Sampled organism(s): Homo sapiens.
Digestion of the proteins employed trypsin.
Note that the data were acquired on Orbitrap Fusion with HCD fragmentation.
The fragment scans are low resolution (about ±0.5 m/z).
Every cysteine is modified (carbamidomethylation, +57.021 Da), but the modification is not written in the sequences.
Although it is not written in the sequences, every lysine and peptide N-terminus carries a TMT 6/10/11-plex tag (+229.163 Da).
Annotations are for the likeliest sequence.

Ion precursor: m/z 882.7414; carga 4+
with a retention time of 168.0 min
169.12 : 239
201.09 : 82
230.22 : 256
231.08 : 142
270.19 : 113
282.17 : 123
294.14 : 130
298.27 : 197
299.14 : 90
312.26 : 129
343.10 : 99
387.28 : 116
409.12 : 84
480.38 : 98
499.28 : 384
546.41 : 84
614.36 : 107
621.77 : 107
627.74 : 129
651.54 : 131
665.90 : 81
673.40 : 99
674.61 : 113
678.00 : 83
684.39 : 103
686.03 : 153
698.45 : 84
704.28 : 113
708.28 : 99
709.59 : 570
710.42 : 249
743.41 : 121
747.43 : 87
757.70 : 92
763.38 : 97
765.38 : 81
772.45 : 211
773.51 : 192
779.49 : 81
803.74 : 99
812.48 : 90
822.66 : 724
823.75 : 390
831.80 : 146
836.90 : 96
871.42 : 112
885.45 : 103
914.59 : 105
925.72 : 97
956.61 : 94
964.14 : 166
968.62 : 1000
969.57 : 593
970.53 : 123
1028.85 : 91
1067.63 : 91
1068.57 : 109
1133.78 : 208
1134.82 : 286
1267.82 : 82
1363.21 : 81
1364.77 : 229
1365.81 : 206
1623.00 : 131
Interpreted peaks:
m/z 546.41: y4
m/z 772.45: y6 +PE
m/z 871.42: y7 +V
m/z 968.62: y8 +P
m/z 1067.63: y9 +V
m/z 1267.82: y11 +AE
m/z 1364.77: y12 +P
m/z 747.43: y13(2+) +E
m/z 1623.00: y14 +E
m/z 925.72: y17(2+) +GAV
m/z 499.28: b3 +LGV
m/z 709.59: b5 +PL
m/z 822.66: b6 +L
m/z 1133.78: b9 +PLT
m/z 710.42: b5 13C
m/z 823.75: b6 13C
m/z 969.57: y8 13C
m/z 1365.81: y12 13C
Peptide call: LGVPLLPLTPAIYTGAVEEPAEVPVPEQGWR
Confidence: very strong, 99%
Calculated mass: 3526.9278 Da
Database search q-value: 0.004
Source protein: Malonate--CoA ligase ACSF3, mitochondrial (ACSF3, Q4G176)
Residues: 163-193
Precursor neutral mass: 3526.936 Da